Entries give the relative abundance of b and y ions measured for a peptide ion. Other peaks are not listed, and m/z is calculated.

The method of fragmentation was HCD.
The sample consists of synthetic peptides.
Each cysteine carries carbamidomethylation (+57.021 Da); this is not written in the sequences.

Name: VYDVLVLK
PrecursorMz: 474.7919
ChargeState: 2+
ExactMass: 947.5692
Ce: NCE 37
peak_mz: [147.113, 260.197, 263.139, 359.265, 378.166, 472.349, 477.234, 571.418, 590.318, 686.445, 849.508]
relInt: [420, 810, 130, 490, 1000, 270, 80, 230, 150, 520, 240]
annotation: ["y1", "y2", "b2", "y3", "b3", "y4", "b4", "y5", "b5", "y6", "y7"]

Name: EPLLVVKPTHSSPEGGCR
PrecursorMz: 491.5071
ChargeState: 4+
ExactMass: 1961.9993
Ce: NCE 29
peak_mz: [168.078, 175.119, 196.589, 225.100, 227.103, 335.150, 338.148, 381.664, 392.171, 449.193, 453.271, 471.230, 493.709, 504.253, 541.947, 544.233, 578.235, 579.642, 592.759, 611.993, 656.807, 675.288, 706.341, 755.875, 762.320, 849.352, 1184.511]
relInt: [10, 50, 60, 110, 120, 120, 360, 20, 180, 1000, 80, 70, 60, 230, 300, 50, 140, 160, 390, 30, 240, 290, 190, 100, 70, 60, 20]
annotation: ["y2++", "y1", "y3++", "y4++", "b2", "y2", "y6++", "y7++", "y3", "y4", "b4", "y13+++", "y9++", "y14+++", "y15+++", "y10++", "y5", "y16+++", "y11++", "y17+++", "y12++", "y6", "y13++", "y14++", "y7", "y8", "y11"]

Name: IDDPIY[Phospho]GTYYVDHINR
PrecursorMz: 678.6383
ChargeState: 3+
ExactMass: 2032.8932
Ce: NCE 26
peak_mz: [175.119, 229.118, 270.156, 289.162, 327.670, 344.145, 402.246, 441.198, 458.735, 539.305, 554.282, 619.302, 654.332, 740.816, 753.400, 797.359, 845.885, 903.398, 916.464, 960.912, 1079.527, 1237.596, 1480.626]
relInt: [27, 189, 41, 41, 14, 189, 27, 41, 27, 108, 14, 149, 122, 324, 81, 149, 1000, 405, 81, 338, 41, 54, 27]
annotation: ["y1", "b2", "y4++", "y2", "y5++", "b3", "y3", "b4", "y7++", "y4", "b5", "y10++", "y5", "y11++", "y6", "y12++", "y13++", "y14++", "y7", "y15++", "y8", "y10", "y11"]

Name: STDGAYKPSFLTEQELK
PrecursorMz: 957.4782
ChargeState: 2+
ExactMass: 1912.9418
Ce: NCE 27
peak_mz: [147.113, 260.197, 361.135, 432.173, 517.298, 595.236, 646.341, 660.364, 723.331, 741.896, 747.388, 805.925, 827.883, 860.472, 863.438, 1007.541, 1094.573, 1167.568, 1191.626, 1268.616, 1319.721, 1397.658, 1482.784, 1525.717, 1654.760, 1767.844]
relInt: [40, 70, 30, 110, 50, 90, 30, 90, 60, 50, 60, 230, 90, 20, 70, 30, 60, 50, 1000, 40, 180, 80, 80, 30, 80, 40]
annotation: ["y1", "y2", "b4", "b5", "y4", "b6", "y5", "y11++", "b7", "y12++", "y6", "y14++", "b15++", "y7", "y15++", "y8", "y9", "b11", "y10", "b12", "y11", "b13", "y12", "b14", "b15", "b16"]

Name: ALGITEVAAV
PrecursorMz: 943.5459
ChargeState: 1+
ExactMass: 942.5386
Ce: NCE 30
peak_mz: [185.128, 242.150, 355.234, 456.282, 585.324, 684.393, 755.430, 826.467]
relInt: [321, 1000, 385, 539, 1000, 680, 539, 321]
annotation: ["b2", "b3", "b4", "b5", "b6", "b7", "b8", "b9"]

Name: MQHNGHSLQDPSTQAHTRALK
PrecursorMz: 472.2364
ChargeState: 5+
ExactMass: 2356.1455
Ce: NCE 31
peak_mz: [147.113, 260.106, 260.197, 342.533, 353.148, 363.224, 383.502, 396.664, 397.165, 398.743, 403.895, 453.206, 462.772, 513.296, 517.235, 556.812, 574.749, 588.383, 605.339, 705.289, 725.442, 792.321, 796.479, 924.537]
relInt: [190, 190, 40, 50, 120, 160, 40, 250, 170, 210, 210, 260, 170, 670, 260, 430, 1000, 200, 480, 80, 200, 70, 280, 50]
annotation: ["y1", "b2", "y2", "y9+++", "b6++", "y6++", "b10+++", "b7++", "b3", "y7++", "y11+++", "b8++", "y8++", "y9++", "b9++", "y10++", "b10++", "y5", "y11++", "b6", "y6", "b7", "y7", "y8"]

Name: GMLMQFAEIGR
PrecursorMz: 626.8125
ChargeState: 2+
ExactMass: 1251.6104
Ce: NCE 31
peak_mz: [175.119, 189.069, 232.140, 302.153, 345.224, 410.719, 433.194, 474.267, 476.239, 545.304, 692.373, 820.431, 951.472, 1064.556]
relInt: [160, 440, 230, 580, 240, 20, 50, 200, 50, 530, 970, 1000, 780, 240]
annotation: ["y1", "b2", "y2", "b3", "y3", "y7++", "b4", "y4", "y8++", "y5", "y6", "y7", "y8", "y9"]

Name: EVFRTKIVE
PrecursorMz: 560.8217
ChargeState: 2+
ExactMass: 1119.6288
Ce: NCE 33
peak_mz: [148.060, 229.118, 247.129, 360.213, 437.761, 446.766, 487.295, 488.308, 496.300, 532.288, 633.336, 745.457, 761.430, 874.515, 892.525, 973.583, 991.594]
relInt: [390, 180, 720, 40, 370, 40, 340, 30, 110, 120, 50, 330, 1000, 710, 350, 100, 30]
annotation: ["y1", "b2", "y2", "y3", "b7++", "y7++", "b8++", "y4", "y8++", "b4", "b5", "y6", "b6", "b7", "y7", "b8", "y8"]

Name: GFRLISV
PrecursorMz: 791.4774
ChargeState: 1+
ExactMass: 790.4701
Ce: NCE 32
peak_mz: [205.097, 205.118, 361.198, 474.282, 587.366, 674.398]
relInt: [393, 107, 1000, 322, 428, 357]
annotation: ["b2", "y2", "b3", "b4", "b5", "b6"]

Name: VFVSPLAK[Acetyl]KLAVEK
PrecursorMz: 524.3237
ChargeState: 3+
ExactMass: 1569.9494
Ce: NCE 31
peak_mz: [147.113, 247.144, 276.155, 346.213, 375.224, 446.261, 464.795, 521.337, 559.345, 569.863, 613.379, 662.914, 687.440, 736.448, 857.545, 928.583, 1041.667, 1138.719, 1225.751]
relInt: [60, 280, 60, 20, 40, 40, 40, 60, 50, 1000, 680, 470, 80, 200, 80, 150, 50, 100, 40]
annotation: ["y1", "b2", "y2", "b3", "y3", "y4", "y8++", "y9++", "y5", "y10++", "y11++", "y12++", "y6", "y13++", "y7", "y8", "y9", "y10", "y11"]